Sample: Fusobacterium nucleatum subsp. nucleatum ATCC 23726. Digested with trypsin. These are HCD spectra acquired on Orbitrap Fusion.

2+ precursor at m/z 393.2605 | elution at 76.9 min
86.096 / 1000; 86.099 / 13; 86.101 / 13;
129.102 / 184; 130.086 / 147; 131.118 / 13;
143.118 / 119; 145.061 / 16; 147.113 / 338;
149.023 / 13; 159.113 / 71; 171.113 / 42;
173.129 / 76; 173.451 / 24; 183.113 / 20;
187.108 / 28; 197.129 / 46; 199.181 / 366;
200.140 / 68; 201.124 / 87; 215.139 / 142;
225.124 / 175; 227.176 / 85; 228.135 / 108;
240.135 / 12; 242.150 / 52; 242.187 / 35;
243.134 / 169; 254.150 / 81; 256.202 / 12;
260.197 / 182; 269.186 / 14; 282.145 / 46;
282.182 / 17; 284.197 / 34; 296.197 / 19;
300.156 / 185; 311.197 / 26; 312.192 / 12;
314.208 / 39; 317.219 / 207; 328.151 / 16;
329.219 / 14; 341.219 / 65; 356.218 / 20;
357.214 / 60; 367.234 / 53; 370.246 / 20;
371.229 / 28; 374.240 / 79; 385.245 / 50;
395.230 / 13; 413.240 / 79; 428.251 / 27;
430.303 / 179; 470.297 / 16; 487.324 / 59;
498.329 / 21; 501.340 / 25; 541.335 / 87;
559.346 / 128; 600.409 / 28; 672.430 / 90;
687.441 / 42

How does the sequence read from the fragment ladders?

The precursor m/z of 393.2605 at charge 2+ translates to a neutral mass of 784.506 Da.

Take water plus a proton (19.018) as the start and read the y series from the C-terminus:
y1 147.113: +128.095 = K
y2 260.197: +113.084 = L/I
y3 317.219: +57.022 = G
y4 430.303: +113.084 = L/I
y5 559.346: +129.043 = E
y6 672.430: +113.084 = L/I
Spacing between the final y ion and MH+: 113.08 = L/I

b ions read from the N-terminal end; the starting point is a proton (1.007):
b2 227.176: +226.169 = a gap consistent with L/I + L/I
b3 356.218: +129.042 = E

Matched peptide: LLELGIK. Calculated mass: 784.506 Da. Note that the steps do not separate L from I.

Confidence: highly likely, 85%
Next best: IIELGLK - less likely, 5%; LIELGLK - less likely, 5%
Ion assignments, taking the likeliest candidate: {"147.113": "y(1)", "260.197": "y(2)", "317.219": "y(3)", "430.303": "y(4)", "559.346": "y(5)", "672.430": "y(6)", "227.176": "b(2)", "356.218": "b(3)", "129.102": "y(1)-H2O", "130.086": "y(1)-NH3", "242.187": "y(2)-H2O", "541.335": "y(5)-H2O", "199.181": "a(2)", "143.118": "int. LG-CO", "171.113": "int. LG", "215.139": "int. LE-CO", "225.124": "int. LE-H2O", "243.134": "int. LE", "282.145": "int. ELG-H2O", "284.197": "int. LGI", "300.156": "int. ELG", "413.240": "int. LELG", "86.096": "imm. L/I"}